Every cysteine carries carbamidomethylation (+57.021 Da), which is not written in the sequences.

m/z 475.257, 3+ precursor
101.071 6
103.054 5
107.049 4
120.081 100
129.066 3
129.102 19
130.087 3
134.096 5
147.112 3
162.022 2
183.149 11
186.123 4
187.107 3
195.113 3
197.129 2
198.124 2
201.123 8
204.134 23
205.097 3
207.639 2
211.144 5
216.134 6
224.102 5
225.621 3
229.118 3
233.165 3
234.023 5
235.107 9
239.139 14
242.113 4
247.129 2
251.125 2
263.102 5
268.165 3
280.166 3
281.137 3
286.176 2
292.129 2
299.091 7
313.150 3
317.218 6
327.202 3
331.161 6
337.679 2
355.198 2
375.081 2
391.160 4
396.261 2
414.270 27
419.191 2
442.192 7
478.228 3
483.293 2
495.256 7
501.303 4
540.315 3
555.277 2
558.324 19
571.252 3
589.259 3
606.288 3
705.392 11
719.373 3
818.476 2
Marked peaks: 147.11 [y1 +K], 204.13 [y2 +G], 317.22 [y3 +L], 414.27 [y4 +P], 207.64 [y4++], 501.30 [y5 +S], 558.32 [y6 +G], 705.39 [y7 +F], 818.48 [y8 +L], 216.13 [b2 +SK], 331.16 [b3 +D], 478.23 [b4 +F], 606.29 [b5 +Q], 719.37 [b6 +L], 129.10 [y1-H2O], 130.09 [y1-NH3], 186.12 [y2-H2O], 187.11 [y2-NH3], 396.26 [y4-H2O], 483.29 [y5-H2O], 540.32 [y6-H2O], 198.12 [b2-H2O], 313.15 [b3-H2O], 589.26 [b5-NH3], 183.15 [internal-PL-CO], 205.10 [internal-FG], 211.14 [internal-PL], 224.10 [internal-GSP-H2O], 235.11 [internal-DF-CO], 242.11 [internal-GSP], 263.10 [internal-DF], 268.17 [internal-PLG], 292.13 [internal-FGS], 355.20 [internal-GSPL], 391.16 [internal-DFQ], 101.07 [Q immonium], 120.08 [F immonium]
Sequence: SKDFQLFGSPLGK
Confidence: 0.99
Monoisotopic mass: 1422.7507 Da | Bonds covered: 11 of 12 | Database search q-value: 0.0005 | Neutral mass: 1422.749 Da | Residues whose order the peaks leave open: S1-K2

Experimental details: The sample derives from Rattus norvegicus. Peptides were generated by digestion with trypsin.